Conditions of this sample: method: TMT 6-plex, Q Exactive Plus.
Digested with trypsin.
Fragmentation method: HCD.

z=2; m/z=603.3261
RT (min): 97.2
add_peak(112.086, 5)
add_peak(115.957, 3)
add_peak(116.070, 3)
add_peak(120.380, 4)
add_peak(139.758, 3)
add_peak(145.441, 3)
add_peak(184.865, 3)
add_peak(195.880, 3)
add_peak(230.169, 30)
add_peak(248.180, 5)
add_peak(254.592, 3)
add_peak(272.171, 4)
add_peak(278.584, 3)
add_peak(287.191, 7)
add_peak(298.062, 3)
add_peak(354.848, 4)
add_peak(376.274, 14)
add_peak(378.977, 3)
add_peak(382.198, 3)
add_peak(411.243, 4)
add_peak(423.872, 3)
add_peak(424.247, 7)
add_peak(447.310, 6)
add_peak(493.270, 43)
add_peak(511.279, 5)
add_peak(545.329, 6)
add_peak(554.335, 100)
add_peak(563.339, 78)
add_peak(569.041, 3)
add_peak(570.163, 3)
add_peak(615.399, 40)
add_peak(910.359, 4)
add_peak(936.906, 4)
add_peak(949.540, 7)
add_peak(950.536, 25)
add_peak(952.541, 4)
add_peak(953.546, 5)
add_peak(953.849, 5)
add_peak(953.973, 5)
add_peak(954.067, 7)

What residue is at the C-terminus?
That is lysine (K).

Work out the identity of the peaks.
[(230.17, "whole tag"), (287.19, "b1+"), (376.27, "y1+"), (411.24, "y6-H3PO4++"), (424.25, "b2+"), (447.31, "y2+"), (493.27, "b3-H3PO4+"), (554.34, "p-H3PO4++"), (615.40, "y4+")]

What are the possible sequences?
[TMT6plex]-GHS[Phospho]PAAK[TMT6plex]
ID confidence: high, 99%